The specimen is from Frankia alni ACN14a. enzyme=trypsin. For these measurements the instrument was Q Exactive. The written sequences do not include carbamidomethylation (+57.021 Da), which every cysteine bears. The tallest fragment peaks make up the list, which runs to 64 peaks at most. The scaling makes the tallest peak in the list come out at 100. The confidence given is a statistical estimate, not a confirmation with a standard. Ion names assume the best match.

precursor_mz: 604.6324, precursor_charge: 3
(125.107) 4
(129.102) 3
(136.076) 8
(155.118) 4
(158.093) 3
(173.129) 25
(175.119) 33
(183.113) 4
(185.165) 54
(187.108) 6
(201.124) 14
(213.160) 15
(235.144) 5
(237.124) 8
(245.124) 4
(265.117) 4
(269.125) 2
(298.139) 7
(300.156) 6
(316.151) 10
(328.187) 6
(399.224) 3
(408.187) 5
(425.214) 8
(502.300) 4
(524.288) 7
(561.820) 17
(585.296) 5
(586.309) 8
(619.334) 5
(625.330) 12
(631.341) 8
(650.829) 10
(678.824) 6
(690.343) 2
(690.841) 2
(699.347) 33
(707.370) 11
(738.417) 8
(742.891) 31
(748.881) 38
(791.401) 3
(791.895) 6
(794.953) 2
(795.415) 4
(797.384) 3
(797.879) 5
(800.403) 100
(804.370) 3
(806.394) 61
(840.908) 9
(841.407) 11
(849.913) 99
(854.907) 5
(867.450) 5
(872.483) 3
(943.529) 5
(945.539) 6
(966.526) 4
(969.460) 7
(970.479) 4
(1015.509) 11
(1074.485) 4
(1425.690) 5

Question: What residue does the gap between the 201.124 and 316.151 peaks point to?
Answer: Measured gap 115.027 versus residue mass 115.027: a match to aspartate (D).

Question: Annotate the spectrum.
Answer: y1 (175.12), y3 (425.21), y4 (524.29), y5 (625.33), y6 (738.42), y7 (867.45), y8 (966.53), y9++ (561.82), y10++ (619.33), y11++ (699.35), y12++ (748.88), y13++ (806.39), y14++ (849.91), b2 (201.12), b3 (316.15), b9 (1074.49), y1-NH3 (158.09), y2-NH3 (245.12), y3-NH3 (408.19), y11-H2O++ (690.34), y11-NH3++ (690.84), y13-H2O++ (797.38), y13-NH3++ (797.88), y14-H2O++ (840.91), y14-NH3++ (841.41), b2-H2O (183.11), b3-H2O (298.14), a2 (173.13), immonium Y (136.08)

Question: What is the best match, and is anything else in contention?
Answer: LSDVCDRVELTVYSR - strong, 90%